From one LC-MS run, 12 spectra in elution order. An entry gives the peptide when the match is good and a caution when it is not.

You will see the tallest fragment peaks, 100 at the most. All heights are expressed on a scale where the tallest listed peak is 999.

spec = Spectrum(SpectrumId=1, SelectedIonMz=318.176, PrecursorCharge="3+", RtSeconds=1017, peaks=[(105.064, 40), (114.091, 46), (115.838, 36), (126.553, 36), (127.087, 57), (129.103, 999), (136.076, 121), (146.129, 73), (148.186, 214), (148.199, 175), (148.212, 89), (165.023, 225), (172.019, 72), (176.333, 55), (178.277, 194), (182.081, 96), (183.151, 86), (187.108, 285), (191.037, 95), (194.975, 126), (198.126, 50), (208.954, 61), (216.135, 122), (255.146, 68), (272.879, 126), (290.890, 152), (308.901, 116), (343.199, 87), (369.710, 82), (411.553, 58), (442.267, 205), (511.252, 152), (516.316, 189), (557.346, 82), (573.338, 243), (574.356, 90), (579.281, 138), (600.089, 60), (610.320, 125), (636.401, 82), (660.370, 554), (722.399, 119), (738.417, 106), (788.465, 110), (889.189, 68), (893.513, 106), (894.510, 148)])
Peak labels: y1 at 182.081; y5 at 511.252; y6 at 610.320; y7 at 738.417; y7(2+) at 369.710; z7 at 722.399; b3 at 343.199; b4 at 442.267; c5 at 516.316; c6 at 573.338; c7 at 660.370; c8 at 788.465; a2 at 187.108; Imm-Y at 136.076
Call: DVKVGGSKY
Confidence in the match: 99%
Alternative assignments: none in contention
Chemical formula: C42H69N11O14
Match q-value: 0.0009
From protein: DDB1- and CUL4-associated factor 4 (DCAF4, Q8WV16)

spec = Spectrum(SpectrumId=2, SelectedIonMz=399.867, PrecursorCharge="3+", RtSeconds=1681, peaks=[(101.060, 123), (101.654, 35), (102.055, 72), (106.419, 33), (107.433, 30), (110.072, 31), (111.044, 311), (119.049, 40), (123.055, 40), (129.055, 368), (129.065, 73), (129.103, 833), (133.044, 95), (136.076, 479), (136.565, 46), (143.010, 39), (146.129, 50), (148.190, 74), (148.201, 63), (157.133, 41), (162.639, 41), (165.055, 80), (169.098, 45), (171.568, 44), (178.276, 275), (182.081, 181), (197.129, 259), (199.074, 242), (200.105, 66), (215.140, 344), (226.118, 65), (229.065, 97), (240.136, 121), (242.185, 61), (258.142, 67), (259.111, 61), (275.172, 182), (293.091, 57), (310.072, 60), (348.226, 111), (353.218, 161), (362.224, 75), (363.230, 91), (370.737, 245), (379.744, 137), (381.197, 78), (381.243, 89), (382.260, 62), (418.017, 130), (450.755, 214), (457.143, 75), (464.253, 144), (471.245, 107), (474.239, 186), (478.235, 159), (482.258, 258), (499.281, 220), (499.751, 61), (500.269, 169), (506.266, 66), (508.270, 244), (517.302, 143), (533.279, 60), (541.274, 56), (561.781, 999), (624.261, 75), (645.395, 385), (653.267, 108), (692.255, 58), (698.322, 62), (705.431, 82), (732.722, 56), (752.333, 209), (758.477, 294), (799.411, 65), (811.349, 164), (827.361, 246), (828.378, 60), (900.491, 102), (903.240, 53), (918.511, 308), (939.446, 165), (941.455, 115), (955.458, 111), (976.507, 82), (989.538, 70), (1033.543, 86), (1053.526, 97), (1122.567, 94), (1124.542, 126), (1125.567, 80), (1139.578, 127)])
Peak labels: y1 at 182.081; y3 at 457.143; y5 at 698.322; y6 at 827.361; y7 at 955.458; y7(2+) at 478.235; z6 at 811.349; z7 at 939.446; b4 at 500.269; c4 at 517.302; c5 at 645.395; c6 at 758.477; c6(2+) at 379.744; c7 at 918.511; c8 at 1033.543; z8+1 at 1053.526; b3-18 at 353.218; b4-18 at 482.258; b6-18(2+) at 362.224; b8-18(2+) at 499.751; a1 at 102.055; a2 at 215.140; Imm-C(cam) at 133.044; Imm-Y at 136.076
Call: EIKEKIC[+57.0215]DY
Confidence in the match: 90%
Alternative assignments: none in contention
Chemical formula: C52H84N12O18S
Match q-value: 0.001
From protein: Double-stranded RNA-specific adenosine deaminase (ADAR, P55265)

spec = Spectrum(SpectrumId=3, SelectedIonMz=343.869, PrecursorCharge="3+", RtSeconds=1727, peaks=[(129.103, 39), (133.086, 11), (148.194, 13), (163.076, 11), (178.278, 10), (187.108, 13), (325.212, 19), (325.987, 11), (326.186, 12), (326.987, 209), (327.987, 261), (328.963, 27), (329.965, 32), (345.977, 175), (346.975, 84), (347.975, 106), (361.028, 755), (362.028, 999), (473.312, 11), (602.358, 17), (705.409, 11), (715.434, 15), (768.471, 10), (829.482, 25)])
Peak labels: c4 at 473.312; c5 at 602.358; c6 at 715.434; c7 at 829.482; a2 at 187.108
Call: DVIKEINKA
Confidence in the match: 90%
Alternative assignments: none in contention
Chemical formula: C45H80N12O15
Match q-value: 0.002
From protein: SKA complex subunit 1 (SKA1, Q96BD8)

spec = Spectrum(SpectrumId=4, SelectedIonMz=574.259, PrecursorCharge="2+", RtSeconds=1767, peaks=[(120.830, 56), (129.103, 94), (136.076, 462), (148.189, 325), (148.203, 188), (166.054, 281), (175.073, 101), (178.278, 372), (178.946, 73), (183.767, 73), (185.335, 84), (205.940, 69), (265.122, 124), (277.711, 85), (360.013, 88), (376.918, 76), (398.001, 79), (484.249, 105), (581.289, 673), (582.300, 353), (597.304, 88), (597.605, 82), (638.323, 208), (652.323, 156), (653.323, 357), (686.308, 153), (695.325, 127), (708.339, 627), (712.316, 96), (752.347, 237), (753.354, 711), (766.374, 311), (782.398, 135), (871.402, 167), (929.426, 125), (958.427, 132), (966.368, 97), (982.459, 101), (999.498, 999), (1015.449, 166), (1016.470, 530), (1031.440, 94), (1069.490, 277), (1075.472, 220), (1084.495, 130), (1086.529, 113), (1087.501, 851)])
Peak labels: y1 at 166.054; y2 at 265.122; y5 at 597.304; y7 at 782.398; z5 at 581.289; z7 at 766.374; z8 at 929.426; z9 at 1016.470; b9 at 982.459; c7 at 753.354; c9 at 999.498; y9-17 at 1015.449; z5+1 at 582.300; c6-1 at 695.325; c7-1 at 752.347; a2 at 175.073; Imm-Y at 136.076
Call: DSYQGKGFVM[+15.9949]
Confidence in the match: 99%
Alternative assignments: none in contention
Chemical formula: C50H74N12O17S
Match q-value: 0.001
From protein: Nectin-2 (NECTIN2, Q92692)

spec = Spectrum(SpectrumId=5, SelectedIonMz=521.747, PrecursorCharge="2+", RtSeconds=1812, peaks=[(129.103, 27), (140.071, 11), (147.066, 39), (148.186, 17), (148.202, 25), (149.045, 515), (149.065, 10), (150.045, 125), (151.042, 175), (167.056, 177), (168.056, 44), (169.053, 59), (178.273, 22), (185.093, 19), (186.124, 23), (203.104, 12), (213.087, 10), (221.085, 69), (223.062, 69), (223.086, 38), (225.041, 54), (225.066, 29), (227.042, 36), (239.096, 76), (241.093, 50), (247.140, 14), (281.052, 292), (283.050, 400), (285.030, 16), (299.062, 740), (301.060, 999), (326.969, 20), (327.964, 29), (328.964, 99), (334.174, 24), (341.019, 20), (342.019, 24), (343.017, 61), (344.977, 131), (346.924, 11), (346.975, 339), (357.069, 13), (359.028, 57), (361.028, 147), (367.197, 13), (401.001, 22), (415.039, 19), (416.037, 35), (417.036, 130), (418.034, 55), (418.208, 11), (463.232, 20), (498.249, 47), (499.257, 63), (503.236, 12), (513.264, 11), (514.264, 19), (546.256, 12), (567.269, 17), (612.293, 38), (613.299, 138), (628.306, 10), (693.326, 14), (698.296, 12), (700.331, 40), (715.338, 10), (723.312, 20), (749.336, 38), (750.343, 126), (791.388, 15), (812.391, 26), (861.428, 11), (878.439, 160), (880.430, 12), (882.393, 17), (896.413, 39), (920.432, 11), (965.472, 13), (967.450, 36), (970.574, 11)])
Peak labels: y3 at 367.197; y4 at 514.264; y5 at 628.306; y6 at 715.338; y7 at 812.391; z4 at 498.249; z5 at 612.293; c5 at 546.256; c6 at 693.326; c7 at 750.343; c8 at 878.439; y8-17 at 896.413; z4+1 at 499.257; z5+1 at 613.299; z6+1 at 700.331; b2-18 at 213.087; c7-1 at 749.336; a2 at 203.104
Call: ETPSNFGKY
Confidence in the match: 90%
Alternative assignments: none in contention
Chemical formula: C47H67N11O16
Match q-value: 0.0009
From protein: Exportin-5 (XPO5, Q9HAV4)

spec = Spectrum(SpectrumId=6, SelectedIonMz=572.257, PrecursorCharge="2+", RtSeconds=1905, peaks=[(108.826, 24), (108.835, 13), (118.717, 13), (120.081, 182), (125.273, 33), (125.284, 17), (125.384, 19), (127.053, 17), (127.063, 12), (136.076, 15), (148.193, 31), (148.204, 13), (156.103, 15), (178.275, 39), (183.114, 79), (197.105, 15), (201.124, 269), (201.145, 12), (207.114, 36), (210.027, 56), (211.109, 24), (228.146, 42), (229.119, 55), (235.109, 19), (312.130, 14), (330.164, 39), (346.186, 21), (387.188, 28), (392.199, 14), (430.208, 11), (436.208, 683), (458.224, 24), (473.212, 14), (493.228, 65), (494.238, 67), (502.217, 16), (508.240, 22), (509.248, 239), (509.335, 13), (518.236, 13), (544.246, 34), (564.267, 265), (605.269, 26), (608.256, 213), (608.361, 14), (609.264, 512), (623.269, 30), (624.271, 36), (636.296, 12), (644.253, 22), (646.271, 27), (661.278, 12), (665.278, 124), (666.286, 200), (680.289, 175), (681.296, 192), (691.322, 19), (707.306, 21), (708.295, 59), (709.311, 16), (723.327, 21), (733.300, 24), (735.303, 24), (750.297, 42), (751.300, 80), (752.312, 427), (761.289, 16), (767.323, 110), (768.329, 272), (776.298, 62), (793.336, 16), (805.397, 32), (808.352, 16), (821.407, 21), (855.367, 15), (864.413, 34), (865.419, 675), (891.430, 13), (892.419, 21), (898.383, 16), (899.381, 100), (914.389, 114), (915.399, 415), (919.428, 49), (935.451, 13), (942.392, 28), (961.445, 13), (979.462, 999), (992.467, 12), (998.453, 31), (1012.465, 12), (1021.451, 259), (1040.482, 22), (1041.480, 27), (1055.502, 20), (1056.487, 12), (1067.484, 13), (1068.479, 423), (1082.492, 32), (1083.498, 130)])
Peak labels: y4 at 509.248; y5 at 624.271; y6 at 681.296; y7 at 768.329; y8 at 915.399; z3 at 436.208; z4 at 493.228; z5 at 608.256; z6 at 665.278; z7 at 752.312; z8 at 899.381; z9 at 998.453; b2 at 229.119; c7 at 709.311; c8 at 865.419; c9 at 979.462; y7-17 at 751.300; z4+1 at 494.238; z5+1 at 609.264; z6+1 at 666.286; b2-18 at 211.109; b9-17(2+) at 473.212; c8-1 at 864.413; a2 at 201.124; internal FS-28 at 207.114; internal FS at 235.109; Imm-F at 120.081; Imm-Y at 136.076
Call: EVFSGDGRNY
Confidence in the match: 99%
Alternative assignments: none in contention
Chemical formula: C49H70N14O18
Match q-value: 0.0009
From protein: WD repeat and FYVE domain-containing protein 3 (WDFY3, Q8IZQ1)

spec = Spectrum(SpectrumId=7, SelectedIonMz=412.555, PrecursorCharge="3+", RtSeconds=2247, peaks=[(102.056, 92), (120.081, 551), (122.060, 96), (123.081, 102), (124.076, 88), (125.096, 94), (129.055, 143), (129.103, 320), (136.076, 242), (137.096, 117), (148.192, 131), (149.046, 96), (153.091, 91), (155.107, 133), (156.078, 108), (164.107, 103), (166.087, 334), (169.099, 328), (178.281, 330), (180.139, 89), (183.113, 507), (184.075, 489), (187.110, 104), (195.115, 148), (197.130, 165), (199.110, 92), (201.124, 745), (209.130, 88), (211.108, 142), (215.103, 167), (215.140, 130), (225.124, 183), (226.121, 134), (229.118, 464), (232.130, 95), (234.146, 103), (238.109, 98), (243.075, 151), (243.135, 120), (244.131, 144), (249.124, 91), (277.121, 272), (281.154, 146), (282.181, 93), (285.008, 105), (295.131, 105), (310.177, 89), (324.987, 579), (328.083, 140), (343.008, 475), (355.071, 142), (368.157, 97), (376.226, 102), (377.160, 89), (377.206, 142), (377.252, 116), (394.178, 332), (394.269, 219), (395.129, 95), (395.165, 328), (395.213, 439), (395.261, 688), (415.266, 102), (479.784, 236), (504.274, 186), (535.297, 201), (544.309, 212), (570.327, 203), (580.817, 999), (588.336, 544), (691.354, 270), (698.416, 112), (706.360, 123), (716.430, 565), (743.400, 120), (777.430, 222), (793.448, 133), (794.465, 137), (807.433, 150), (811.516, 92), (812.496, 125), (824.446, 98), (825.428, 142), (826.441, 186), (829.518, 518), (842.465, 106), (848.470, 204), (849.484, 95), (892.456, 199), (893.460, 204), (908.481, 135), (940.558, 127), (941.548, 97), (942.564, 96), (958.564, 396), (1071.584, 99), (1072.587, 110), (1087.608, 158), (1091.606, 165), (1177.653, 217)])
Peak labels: y1 at 166.087; y2 at 295.131; y6 at 793.448; y7 at 908.481; y8(2+) at 504.274; z6 at 777.430; z7 at 892.456; b2 at 229.118; b7 at 812.496; b8 at 941.548; c5 at 588.336; c6 at 716.430; c7 at 829.518; c7(2+) at 415.266; c8 at 958.564; c8(2+) at 479.784; c9 at 1087.608; c9(2+) at 544.309; y2-18 at 277.121; z7+1 at 893.460; z9+1 at 1091.606; b2-18 at 211.108; b3-18 at 310.177; b7-18 at 794.465; a1 at 102.056; a2 at 201.124; Imm-F at 120.081
Call: EVVDKKIEEF
Confidence in the match: 99%
Alternative assignments: none in contention
Chemical formula: C56H90N12O19
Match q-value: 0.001
From protein: Nardilysin (NRDC, O43847)

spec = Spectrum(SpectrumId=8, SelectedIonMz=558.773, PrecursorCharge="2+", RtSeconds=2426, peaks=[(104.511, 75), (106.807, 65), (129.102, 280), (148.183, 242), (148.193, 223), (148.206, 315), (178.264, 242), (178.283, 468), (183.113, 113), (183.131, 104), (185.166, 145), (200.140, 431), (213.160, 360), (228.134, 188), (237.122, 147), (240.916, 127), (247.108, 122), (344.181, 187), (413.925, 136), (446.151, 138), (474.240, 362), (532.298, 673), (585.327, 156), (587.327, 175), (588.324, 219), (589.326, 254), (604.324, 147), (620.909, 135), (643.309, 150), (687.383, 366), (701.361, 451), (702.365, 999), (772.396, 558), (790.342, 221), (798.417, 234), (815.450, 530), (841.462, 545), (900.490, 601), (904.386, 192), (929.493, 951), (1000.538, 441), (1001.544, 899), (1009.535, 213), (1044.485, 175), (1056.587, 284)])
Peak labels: y6 at 643.309; y7 at 790.342; y8 at 904.386; b2 at 213.160; b4 at 474.240; b7 at 798.417; c5 at 588.324; c6 at 702.365; c7 at 815.450; c8 at 929.493; c9 at 1000.538; c6-1 at 701.361; a2 at 185.166
Call: VLNM[+15.9949]PNLNAD
Confidence in the match: 99%
Alternative assignments: none in contention
Chemical formula: C46H77N13O17S
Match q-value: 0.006
From protein: Immunoglobulin G-binding protein A (spa, P38507)

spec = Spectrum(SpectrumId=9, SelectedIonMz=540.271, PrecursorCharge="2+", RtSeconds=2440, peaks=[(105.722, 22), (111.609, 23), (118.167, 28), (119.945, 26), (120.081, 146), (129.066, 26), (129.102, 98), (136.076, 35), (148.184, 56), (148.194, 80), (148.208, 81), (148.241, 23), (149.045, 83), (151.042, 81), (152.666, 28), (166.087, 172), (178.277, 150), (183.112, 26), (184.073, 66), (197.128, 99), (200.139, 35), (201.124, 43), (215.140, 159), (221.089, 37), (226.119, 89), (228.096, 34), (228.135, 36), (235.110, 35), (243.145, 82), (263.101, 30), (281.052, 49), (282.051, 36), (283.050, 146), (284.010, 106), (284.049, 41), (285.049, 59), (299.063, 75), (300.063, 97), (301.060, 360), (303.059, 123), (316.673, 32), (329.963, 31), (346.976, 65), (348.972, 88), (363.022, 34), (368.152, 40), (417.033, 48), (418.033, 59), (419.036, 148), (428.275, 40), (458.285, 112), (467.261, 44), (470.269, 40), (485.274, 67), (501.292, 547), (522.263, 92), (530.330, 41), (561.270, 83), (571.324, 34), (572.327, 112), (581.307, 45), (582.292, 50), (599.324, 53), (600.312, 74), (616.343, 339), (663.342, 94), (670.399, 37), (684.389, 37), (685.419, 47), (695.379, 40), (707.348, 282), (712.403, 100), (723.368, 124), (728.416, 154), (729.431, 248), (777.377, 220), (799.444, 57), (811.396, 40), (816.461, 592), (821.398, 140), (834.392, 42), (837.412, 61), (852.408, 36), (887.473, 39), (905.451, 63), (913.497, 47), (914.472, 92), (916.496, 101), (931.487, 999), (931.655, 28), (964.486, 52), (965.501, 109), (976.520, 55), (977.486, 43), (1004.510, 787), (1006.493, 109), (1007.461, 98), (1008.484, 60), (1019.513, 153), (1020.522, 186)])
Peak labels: y1 at 166.087; y3 at 368.152; y6 at 723.368; y7 at 837.412; z6 at 707.348; z7 at 821.398; b4 at 485.274; b4(2+) at 243.145; b5 at 599.324; b6 at 712.403; b7 at 799.444; b8 at 914.472; c5 at 616.343; c6 at 729.431; c7 at 816.461; c8 at 931.487; y2-18 at 263.101; b4-18 at 467.261; b5-18 at 581.307; b5-17 at 582.292; b6-17 at 695.379; c4-1 at 501.292; a2 at 215.140; a5 at 571.324; Imm-F at 120.081
Call: EINKNISDF
Confidence in the match: 99%
Alternative assignments: none in contention
Chemical formula: C47H74N12O17
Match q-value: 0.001
From protein: Histone-lysine N-methyltransferase EHMT1 (EHMT1, Q9H9B1)

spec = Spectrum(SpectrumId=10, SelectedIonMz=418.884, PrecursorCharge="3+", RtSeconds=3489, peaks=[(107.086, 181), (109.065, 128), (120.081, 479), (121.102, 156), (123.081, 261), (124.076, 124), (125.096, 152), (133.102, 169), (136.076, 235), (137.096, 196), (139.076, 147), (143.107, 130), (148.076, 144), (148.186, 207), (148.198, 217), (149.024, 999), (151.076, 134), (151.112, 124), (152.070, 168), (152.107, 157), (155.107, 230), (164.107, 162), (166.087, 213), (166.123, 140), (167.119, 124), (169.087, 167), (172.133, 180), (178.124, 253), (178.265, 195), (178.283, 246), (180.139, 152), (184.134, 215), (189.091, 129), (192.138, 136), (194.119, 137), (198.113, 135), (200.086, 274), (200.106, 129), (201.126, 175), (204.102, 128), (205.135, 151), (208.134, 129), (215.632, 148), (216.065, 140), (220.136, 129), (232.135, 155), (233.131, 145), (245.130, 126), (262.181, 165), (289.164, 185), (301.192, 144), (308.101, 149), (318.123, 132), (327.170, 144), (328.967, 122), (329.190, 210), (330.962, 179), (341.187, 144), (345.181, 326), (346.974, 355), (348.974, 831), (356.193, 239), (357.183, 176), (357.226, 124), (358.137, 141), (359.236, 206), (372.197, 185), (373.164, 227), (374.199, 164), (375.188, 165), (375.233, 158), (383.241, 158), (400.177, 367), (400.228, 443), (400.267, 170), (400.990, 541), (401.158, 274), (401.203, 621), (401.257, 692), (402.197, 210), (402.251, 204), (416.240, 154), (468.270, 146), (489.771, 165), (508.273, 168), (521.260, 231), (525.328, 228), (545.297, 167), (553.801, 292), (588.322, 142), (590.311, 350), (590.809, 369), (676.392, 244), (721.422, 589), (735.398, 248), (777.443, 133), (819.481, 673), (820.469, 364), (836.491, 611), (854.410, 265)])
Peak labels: y1 at 166.087; z4 at 521.260; z6 at 854.410; c3 at 402.251; c4 at 588.322; c5 at 735.398; c7(2+) at 489.771; c8(2+) at 553.801; y1-18 at 148.076; a2 at 201.126; a3 at 357.226; Imm-F at 120.081
Call: EVRWFRSQF
Confidence in the match: 60%
Alternative assignments: none in contention

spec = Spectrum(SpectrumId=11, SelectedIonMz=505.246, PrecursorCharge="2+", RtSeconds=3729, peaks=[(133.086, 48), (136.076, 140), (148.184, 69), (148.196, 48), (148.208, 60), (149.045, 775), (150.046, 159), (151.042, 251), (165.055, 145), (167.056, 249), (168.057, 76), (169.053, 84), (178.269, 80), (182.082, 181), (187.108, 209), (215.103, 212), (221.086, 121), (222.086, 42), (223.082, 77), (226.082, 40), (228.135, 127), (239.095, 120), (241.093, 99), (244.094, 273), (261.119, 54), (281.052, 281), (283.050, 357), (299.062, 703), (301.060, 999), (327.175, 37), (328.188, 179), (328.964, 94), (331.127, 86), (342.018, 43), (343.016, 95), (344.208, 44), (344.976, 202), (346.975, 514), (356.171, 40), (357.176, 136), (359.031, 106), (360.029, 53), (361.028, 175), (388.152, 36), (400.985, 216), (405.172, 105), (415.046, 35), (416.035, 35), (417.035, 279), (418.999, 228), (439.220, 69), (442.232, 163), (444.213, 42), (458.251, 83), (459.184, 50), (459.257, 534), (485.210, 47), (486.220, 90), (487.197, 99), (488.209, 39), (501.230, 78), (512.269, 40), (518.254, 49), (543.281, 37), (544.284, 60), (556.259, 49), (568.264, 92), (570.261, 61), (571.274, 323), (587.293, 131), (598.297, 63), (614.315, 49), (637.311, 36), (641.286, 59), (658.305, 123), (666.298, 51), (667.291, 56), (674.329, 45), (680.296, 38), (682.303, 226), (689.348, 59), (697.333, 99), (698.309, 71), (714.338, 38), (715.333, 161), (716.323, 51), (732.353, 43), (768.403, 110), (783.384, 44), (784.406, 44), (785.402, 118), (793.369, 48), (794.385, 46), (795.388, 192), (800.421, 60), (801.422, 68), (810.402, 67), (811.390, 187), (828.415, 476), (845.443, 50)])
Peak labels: y1 at 182.082; y4 at 439.220; y5 at 568.264; y6 at 682.303; y7 at 795.388; z6 at 666.298; b2 at 215.103; b3 at 328.188; b4 at 442.232; b5 at 571.274; b6 at 658.305; b7 at 715.333; b8 at 828.415; c4 at 459.257; c7 at 732.353; c8 at 845.443; b6-17 at 641.286; b7-17 at 698.309; b8-18 at 810.402; b8-17 at 811.390; c3-1 at 344.208; c4-1 at 458.251; c5-1 at 587.293; c6-1 at 674.329; a2 at 187.108; a5 at 543.281; a8 at 800.421; internal NES at 331.127; internal INE at 357.176; internal INES at 444.213; Imm-Y at 136.076
Call: DVINESGLY
Confidence in the match: 99%
Alternative assignments: none in contention
Chemical formula: C44H68N10O17
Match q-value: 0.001
From protein: WD repeat-containing protein 3 (WDR3, Q9UNX4)

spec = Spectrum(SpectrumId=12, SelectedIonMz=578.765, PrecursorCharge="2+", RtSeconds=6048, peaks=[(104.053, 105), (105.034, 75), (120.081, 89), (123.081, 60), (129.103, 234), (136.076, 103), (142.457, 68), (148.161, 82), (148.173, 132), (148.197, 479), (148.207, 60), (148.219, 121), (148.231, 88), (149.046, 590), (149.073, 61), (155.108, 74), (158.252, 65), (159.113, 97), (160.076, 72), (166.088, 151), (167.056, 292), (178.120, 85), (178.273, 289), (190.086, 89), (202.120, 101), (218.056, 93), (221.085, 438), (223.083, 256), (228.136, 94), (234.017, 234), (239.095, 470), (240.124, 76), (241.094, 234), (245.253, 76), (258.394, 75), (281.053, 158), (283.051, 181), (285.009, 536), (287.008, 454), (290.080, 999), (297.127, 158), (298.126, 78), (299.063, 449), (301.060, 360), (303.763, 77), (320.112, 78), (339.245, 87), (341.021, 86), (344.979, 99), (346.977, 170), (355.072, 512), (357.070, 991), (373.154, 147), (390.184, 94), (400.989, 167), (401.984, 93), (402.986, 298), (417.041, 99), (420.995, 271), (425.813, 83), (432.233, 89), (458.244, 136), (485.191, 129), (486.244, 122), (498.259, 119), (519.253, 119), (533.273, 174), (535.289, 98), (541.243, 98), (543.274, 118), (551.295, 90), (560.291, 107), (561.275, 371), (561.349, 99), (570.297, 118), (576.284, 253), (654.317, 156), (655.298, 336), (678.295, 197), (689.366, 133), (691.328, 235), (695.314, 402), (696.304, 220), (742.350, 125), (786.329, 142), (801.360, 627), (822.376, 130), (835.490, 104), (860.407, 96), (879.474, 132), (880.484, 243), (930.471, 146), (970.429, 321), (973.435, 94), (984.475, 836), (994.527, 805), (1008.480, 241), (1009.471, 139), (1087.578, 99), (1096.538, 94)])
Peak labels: y1 at 166.088; y2 at 297.127; y4 at 485.191; y6 at 655.298; y7 at 786.329; y9 at 970.429; b9 at 860.407; c5 at 519.253; c6 at 576.284; c7 at 689.366; c10 at 1008.480; b6-18 at 541.243; b7-18 at 654.317; b10-18 at 973.435; a2 at 159.113; Imm-M at 104.053; Imm-F at 120.081
Call: SVPSMGIGMMF
Confidence in the match: 90%
Alternative assignments: none in contention
Chemical formula: C50H81N11O14S3
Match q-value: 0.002
From protein: SCY1-like protein 2 (SCYL2, Q6P3W7)

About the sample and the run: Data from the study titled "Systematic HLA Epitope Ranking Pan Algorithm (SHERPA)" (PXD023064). Sample species: Homo sapiens. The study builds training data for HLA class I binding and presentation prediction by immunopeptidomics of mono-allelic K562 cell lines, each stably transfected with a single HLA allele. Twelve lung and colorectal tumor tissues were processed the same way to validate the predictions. The peptides were not produced by a protease digestion step. Note that the data were acquired on Orbitrap Fusion Lumos with EThcD fragmentation.